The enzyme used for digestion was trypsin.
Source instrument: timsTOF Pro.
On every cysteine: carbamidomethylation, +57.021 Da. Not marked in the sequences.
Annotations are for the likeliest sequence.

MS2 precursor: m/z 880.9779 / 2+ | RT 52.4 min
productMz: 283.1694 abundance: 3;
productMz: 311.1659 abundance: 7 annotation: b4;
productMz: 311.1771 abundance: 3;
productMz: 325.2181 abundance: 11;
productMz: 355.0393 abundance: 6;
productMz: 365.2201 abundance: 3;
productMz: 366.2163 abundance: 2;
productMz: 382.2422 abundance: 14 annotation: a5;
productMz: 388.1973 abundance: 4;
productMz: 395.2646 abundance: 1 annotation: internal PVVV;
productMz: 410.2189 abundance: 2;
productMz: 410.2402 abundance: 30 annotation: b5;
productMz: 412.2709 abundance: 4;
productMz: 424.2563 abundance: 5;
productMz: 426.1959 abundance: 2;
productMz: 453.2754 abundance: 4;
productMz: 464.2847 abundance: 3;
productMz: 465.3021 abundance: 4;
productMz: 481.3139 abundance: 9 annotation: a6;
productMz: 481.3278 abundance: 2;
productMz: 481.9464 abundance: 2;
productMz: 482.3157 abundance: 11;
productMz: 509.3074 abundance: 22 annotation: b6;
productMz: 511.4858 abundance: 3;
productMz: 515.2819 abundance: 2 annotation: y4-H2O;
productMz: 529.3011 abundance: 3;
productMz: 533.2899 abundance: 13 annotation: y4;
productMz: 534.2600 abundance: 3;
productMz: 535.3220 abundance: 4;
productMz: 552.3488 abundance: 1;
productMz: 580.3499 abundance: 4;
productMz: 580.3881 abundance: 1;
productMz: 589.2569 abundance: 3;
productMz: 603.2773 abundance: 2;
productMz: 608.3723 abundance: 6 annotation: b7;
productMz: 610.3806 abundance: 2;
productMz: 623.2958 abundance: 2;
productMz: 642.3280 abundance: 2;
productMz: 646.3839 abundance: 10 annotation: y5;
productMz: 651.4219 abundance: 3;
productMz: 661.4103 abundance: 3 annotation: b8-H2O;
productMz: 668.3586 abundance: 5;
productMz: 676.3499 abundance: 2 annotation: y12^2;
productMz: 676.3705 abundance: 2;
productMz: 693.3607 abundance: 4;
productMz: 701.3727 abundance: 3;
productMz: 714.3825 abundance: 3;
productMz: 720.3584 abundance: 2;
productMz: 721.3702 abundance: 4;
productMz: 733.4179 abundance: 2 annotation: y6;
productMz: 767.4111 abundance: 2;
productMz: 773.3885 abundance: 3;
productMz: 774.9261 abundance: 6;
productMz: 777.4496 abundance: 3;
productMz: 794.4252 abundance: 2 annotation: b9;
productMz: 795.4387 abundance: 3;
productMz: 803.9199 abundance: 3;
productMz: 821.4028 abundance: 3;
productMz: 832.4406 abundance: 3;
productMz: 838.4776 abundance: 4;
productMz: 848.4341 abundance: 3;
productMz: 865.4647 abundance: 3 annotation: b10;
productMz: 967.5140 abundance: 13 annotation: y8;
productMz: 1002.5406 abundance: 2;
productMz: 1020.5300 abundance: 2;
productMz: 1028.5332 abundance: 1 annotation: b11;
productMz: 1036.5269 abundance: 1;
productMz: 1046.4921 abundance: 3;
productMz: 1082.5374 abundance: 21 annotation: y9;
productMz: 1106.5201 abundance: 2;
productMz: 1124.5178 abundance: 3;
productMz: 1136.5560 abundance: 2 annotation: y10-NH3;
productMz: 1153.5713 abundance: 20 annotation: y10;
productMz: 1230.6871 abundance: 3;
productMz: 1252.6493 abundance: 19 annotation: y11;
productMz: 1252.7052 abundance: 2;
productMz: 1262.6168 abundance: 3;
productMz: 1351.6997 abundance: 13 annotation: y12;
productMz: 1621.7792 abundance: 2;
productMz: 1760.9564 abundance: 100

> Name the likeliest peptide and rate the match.
1. VGGPVVVADAYSLKEEK [confident]

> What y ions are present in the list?
y4, y5, y6, y8, y9, y10, y11 and y12.

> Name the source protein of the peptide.
PKD-like domain-containing protein (SAMN05444388_101533, A0A1M5GRZ9), residues 181 to 197; the same sequence is also encoded elsewhere (other genes: 1).

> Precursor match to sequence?
That is an error of +3.2 ppm, since the calculated m/z is 880.9751.